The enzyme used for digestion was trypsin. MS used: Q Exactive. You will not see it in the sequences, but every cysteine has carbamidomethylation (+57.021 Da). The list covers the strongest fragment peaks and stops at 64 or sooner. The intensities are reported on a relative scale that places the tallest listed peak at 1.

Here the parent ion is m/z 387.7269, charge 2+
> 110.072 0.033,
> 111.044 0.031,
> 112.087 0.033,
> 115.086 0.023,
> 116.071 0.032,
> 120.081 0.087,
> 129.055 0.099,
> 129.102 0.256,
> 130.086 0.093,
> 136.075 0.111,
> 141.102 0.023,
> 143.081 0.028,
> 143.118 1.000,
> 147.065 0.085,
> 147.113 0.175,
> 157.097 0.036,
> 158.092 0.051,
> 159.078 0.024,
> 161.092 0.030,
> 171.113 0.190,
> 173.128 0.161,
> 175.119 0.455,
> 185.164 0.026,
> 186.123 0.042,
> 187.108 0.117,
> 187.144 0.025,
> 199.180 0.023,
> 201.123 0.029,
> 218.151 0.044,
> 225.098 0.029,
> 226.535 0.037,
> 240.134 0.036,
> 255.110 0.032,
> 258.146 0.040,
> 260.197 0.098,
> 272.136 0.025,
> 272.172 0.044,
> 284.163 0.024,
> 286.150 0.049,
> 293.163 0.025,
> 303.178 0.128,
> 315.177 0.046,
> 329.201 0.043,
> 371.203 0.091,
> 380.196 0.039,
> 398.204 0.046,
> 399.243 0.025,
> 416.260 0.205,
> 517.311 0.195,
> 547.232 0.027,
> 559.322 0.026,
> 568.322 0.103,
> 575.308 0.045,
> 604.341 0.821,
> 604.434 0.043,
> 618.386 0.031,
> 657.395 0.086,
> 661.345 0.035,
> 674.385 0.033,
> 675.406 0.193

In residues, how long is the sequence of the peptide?
The peptide is 7 residues long.

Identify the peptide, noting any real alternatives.
GLSTLQR (confidence 99%)

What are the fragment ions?
imm R-NH3 112.087
a2 143.118
y1-NH3 158.092
b2 171.113
LS-CO internal 173.128
y1 175.119
LS internal 201.123
b3-H2O 240.134
b3 258.146
y2-NH3 286.150
y2 303.178
y3 416.260
y4 517.311
y5 604.341

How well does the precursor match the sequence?
Referenced to the computed m/z of 387.7271, the error is -0.4 ppm.

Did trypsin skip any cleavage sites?
It has none.